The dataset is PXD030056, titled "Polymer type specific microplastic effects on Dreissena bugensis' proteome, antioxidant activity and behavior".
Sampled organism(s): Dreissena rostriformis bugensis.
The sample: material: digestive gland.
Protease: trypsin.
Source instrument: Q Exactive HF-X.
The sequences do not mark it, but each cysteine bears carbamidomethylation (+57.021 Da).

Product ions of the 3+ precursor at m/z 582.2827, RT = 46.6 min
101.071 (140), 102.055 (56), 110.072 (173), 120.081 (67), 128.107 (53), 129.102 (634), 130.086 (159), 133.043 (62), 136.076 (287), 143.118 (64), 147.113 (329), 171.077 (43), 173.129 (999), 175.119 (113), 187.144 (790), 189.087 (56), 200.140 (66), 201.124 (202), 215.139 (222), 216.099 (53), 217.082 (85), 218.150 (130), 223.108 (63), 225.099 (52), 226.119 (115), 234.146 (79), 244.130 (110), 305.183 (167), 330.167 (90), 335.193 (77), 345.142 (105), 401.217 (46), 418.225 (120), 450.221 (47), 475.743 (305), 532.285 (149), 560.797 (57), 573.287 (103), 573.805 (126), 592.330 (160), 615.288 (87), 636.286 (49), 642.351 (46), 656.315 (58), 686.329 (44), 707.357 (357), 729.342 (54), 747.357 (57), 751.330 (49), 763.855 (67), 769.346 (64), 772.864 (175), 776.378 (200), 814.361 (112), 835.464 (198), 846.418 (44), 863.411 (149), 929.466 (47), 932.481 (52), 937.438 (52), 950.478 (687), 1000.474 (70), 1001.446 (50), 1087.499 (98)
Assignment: not identified